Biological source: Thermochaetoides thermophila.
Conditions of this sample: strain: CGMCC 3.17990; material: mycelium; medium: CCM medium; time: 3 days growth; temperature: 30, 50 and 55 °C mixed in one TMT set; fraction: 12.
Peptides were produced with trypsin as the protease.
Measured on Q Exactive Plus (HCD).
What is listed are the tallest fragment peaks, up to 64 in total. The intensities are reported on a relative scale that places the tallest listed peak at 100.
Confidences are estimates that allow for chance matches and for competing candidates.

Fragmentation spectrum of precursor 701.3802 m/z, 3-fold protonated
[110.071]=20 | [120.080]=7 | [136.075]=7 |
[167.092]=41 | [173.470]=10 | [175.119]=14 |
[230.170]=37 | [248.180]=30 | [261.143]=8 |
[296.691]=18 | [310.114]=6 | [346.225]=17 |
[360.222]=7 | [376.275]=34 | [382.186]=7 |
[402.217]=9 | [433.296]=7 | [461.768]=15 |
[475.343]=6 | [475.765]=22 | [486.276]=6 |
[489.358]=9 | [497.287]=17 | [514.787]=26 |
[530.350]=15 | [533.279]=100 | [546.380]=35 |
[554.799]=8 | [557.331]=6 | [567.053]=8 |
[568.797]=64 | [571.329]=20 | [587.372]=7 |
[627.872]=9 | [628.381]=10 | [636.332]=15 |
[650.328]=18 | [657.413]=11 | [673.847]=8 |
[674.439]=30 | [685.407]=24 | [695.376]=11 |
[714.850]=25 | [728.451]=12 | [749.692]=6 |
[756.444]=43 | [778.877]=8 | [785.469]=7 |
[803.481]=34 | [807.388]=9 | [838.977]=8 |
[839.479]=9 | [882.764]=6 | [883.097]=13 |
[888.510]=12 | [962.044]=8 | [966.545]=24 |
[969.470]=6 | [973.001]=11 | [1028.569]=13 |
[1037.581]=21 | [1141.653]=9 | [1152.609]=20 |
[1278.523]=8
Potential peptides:
1. [TMT6plex]-GDLLGAH[Carbamidomethyl]DAYEQGLK[TMT6plex] [0.90]
PTMs: a TMT 6/10/11-plex tag on the N-terminus, carbamidomethylation on H7 and a TMT 6/10/11-plex tag on K15 | Elemental formula: C87[13C]8H150N22[15N]2O29 | Calculated mass: 2101.1210 Da | Share of listed intensity explained: 62% | Cleavages seen: 12 of 14 | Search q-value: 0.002
Fragment ions: 110.071 [H immonium], 136.075 [Y immonium], 230.170 [cleaved tag], 310.114 [H[Carbamidomethyl]D internal], 376.275 [y1], 402.217 [b2], 475.765 [b7²⁺], 489.358 [y2], 497.287 [b3-H2O], 533.279 [b8²⁺], 546.380 [y3], 568.797 [b9²⁺], 628.381 [b4], 650.328 [b10²⁺], 657.413 [y4-NH3], 673.847 [y9²⁺], 674.439 [y4], 685.407 [b5], 695.376 [parent-H2O³⁺], 714.850 [b11²⁺], 728.451 [a6], 756.444 [b6], 778.877 [b12²⁺], 785.469 [y5-H2O], 803.481 [y5], 807.388 [b13²⁺], 966.545 [y6], 1037.581 [y7], 1152.609 [y8]